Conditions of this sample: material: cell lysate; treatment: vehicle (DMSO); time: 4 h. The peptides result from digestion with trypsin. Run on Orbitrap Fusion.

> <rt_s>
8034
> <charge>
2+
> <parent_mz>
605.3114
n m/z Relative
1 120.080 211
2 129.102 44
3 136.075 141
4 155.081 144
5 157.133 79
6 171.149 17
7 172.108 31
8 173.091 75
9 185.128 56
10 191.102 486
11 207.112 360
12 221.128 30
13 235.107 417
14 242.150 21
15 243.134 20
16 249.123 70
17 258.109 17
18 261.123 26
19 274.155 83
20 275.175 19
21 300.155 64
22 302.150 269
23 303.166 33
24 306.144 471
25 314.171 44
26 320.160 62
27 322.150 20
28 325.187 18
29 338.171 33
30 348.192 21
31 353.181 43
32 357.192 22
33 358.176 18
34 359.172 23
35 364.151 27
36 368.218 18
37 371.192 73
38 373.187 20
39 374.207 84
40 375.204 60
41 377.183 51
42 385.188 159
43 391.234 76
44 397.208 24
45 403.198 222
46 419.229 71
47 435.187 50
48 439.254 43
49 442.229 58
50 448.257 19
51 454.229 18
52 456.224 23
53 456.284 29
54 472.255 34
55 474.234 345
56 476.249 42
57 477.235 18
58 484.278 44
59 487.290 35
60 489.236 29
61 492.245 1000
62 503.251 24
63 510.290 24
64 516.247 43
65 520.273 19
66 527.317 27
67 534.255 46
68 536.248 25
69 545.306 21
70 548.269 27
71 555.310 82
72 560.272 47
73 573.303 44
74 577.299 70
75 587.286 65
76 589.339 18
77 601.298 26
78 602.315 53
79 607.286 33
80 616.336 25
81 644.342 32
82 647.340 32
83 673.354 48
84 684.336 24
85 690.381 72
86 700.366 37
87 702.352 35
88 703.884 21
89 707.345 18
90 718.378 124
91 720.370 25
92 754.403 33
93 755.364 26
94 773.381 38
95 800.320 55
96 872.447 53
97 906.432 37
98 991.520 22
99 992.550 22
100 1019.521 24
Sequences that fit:
1. AYAIEGLPGFTA - confident
PTMs: none | Chemical formula: C57H84N12O17 | Theoretical neutral mass: 1208.6077 Da | Precursor mass error: +0.4 ppm | Explained intensity: 71% | Bonds covered: 7 of 11 | Stretches of unproven order: A1-Y2, G6-L7, P8-G9, T11-A12
Fragment assignments:
m/z 191.102: y2
m/z 338.171: y3
m/z 492.245: y5
m/z 235.107: b2
m/z 306.144: b3
m/z 419.229: b4
m/z 548.269: b5
m/z 718.378: b7
m/z 872.447: b9
m/z 1019.521: b10
m/z 173.091: y2-H2O
m/z 320.160: y3-H2O
m/z 377.183: y4-H2O
m/z 474.234: y5-H2O
m/z 644.342: y7-H2O
m/z 773.381: y8-H2O
m/z 587.286: b6-H2O
m/z 700.366: b7-H2O
m/z 207.112: a2
m/z 391.234: a4
m/z 520.273: a5
m/z 690.381: a7
m/z 991.520: a10
m/z 155.081: internal-PG
m/z 157.133: internal-AI-CO
m/z 185.128: internal-AI
m/z 221.128: internal-FT-CO
m/z 243.134: internal-IE
m/z 249.123: internal-FT
m/z 300.155: internal-IEG
m/z 302.150: internal-PGF
m/z 314.171: internal-AIE
m/z 325.187: internal-GLPG
m/z 348.192: internal-YAI
m/z 371.192: internal-AIEG
m/z 397.208: internal-EGLP
m/z 403.198: internal-PGFT
m/z 477.235: internal-YAIE
m/z 120.080: imm F
m/z 136.075: imm Y